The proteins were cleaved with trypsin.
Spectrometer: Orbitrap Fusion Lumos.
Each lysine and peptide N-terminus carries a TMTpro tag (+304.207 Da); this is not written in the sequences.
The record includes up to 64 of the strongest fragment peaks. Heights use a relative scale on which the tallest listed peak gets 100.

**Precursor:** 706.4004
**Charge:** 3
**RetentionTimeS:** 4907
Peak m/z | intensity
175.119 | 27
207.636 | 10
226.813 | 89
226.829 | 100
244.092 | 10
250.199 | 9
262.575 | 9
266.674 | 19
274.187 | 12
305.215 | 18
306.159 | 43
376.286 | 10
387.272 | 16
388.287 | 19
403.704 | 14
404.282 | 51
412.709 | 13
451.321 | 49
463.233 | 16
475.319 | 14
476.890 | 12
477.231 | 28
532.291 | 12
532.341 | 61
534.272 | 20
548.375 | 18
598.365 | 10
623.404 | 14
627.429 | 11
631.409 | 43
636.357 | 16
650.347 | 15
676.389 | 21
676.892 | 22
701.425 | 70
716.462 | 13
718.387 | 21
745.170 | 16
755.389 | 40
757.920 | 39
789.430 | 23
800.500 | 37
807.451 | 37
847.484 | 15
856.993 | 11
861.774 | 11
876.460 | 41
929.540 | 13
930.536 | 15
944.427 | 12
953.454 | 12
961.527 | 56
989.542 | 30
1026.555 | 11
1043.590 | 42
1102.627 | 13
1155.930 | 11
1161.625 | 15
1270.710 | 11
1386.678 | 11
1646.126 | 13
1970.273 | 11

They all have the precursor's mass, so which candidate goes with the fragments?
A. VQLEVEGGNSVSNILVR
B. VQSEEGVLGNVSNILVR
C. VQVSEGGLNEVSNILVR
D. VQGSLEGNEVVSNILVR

C

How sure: confident, 99%
Peak annotations:
y1 175.12
EGG internal 244.09
y2 274.19
intact tag 305.22
a1 376.29
y3 387.27
b1 404.28
b2 532.34
b3 631.41
y6 701.43
y7 800.50
b5 847.48
y8 929.54
y8 13C 930.54
b7 961.53
y9-NH3 1026.56
y9 1043.59
y12 1270.71